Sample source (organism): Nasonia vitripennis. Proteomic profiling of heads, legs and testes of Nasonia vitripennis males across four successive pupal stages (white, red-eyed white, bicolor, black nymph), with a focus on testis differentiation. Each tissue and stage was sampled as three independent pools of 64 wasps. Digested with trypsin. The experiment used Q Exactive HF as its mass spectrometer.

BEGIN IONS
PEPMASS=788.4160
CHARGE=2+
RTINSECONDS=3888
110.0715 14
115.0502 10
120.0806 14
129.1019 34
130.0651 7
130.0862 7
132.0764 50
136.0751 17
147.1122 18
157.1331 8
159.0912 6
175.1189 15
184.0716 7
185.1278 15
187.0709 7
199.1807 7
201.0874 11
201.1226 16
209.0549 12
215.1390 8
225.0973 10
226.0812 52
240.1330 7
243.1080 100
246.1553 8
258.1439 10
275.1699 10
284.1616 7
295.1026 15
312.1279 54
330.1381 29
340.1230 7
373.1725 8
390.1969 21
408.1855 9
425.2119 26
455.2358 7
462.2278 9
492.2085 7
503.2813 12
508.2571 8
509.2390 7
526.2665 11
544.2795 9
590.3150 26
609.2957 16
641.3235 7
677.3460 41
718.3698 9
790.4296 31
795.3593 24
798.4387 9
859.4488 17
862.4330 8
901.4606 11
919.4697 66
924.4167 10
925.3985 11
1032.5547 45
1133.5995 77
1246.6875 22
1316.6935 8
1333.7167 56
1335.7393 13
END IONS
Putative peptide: NQSLTIELSSLNEK
Estimated confidence: near certain, 99%
Formula: C66H114N18O26; Mass error: +1.4 ppm; Share of listed intensity explained: 65%; Cleavages seen: 11 of 13; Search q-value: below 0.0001; Precursor neutral mass: 1574.817 Da
Fragment annotation:
| m/z | ion |
|---|---|
| 129.1019 | y1-H2O |
| 130.0862 | y1-NH3 |
| 147.1122 | y1 |
| 201.1226 | internal SL |
| 215.1390 | internal LT |
| 225.0973 | b2-H2O |
| 226.0812 | b2-NH3 |
| 243.1080 | b2 |
| 258.1439 | y2-H2O |
| 312.1279 | b3-H2O |
| 330.1381 | b3 |
| 373.1725 | y3-NH3 |
| 390.1969 | y3 |
| 425.2119 | b4-H2O |
| 503.2813 | y4 |
| 526.2665 | b5-H2O |
| 590.3150 | y5 |
| 677.3460 | y6 |
| 790.4296 | y7 |
| 901.4606 | y8-H2O |
| 919.4697 | y8 |
| 1032.5547 | y9 |
| 1133.5995 | y10 |
| 1246.6875 | y11 |
| 1316.6935 | y12-NH3 |
| 1333.7167 | y12 |